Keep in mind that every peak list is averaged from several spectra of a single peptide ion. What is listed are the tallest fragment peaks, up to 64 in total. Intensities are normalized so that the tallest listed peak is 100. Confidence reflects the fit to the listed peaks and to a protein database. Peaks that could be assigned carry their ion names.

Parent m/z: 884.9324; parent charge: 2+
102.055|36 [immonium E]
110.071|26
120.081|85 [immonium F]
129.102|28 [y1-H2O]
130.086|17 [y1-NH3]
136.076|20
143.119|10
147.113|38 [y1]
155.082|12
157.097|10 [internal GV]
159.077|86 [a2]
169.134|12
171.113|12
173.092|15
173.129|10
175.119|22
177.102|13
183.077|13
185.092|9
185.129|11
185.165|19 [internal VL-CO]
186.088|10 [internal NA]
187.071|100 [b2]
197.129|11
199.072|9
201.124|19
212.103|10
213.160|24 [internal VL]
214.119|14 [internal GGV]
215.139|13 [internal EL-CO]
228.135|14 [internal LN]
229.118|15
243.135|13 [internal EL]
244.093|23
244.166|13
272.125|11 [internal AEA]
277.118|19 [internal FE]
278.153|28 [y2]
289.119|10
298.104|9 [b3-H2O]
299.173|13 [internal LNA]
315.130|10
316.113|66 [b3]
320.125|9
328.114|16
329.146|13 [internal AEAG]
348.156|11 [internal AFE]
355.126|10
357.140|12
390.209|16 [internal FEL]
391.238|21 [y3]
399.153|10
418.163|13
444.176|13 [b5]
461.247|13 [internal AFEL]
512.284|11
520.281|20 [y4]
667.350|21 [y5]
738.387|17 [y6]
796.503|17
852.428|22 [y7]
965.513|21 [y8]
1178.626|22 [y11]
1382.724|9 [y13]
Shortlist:
1) DAEAGFGGVLNAFELMK: confident
Modified residues: none | Chemical formula: C79H121N19O25S | Matched intensity: 68% | Cleavages seen: 13 of 16 | Species: Escherichia coli | Stretches of unproven order: D1-A2, G7-V9

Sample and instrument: Organism: Escherichia coli. Fragmentation method: HCD.